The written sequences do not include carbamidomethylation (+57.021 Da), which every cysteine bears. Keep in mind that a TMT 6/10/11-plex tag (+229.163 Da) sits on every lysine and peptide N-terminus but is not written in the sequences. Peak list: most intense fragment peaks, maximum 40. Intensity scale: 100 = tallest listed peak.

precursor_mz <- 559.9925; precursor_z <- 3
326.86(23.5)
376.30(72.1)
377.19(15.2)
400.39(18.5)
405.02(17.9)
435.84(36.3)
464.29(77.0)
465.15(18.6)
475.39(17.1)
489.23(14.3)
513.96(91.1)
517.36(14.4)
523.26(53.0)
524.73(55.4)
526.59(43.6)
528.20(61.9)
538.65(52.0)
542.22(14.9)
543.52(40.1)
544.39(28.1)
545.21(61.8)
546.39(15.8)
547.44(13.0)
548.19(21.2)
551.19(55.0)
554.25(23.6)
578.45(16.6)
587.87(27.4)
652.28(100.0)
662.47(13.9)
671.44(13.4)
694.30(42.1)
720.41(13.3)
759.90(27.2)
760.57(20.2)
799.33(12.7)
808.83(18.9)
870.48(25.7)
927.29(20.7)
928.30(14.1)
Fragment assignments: y3^2 at 326.86, y1 at 376.30, y1 13C at 377.19, b5^2 at 400.39, y5^2 at 405.02, b6^2 at 435.84, b7^2 at 464.29, b8^2 at 513.96, y2 at 523.26, b3 at 543.52, parent-18^3 at 554.25, b9^2 at 578.45, y3 at 652.28, b4 at 671.44, b5 at 799.33, b6 at 870.48
Match: SILQQAGVEM(+15.99)K
Posterior probability: 99%
Competing matches: -
Elemental formula: C67[13C]8H130N16[15N]2O22S
Precursor mass error: +1.2 ppm
Source protein: Protein mono-ADP-ribosyltransferase PARP9 (PARP9, Q8IXQ6)
Organism: Homo sapiens
Order not fixed by the main ion series: S1-L3

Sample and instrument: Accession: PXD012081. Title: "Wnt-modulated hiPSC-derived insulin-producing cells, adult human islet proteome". Organism(s): Homo sapiens. Cells and islets lysed, FASP digestion, TMT 11-plex labelling, offline basic pH reversed-phase fractionation into 12 fractions; nanoLC (Accucore C18, 2.5 h gradient) on Orbitrap Fusion with multi-notch SPS-MS3 quantification. Conditions of this sample: run type: fraction series; material: hiPSC-derived pancreatic endocrine cells and adult pancreatic islets (mixed in TMT pool); extract: basic pH reversed-phase peptide fraction. The protein sample was treated with trypsin for digestion. The fragmentation method was CID, and the measurements were made on Orbitrap Fusion. Fragment masses are of low resolution, good to about 0.5 m/z.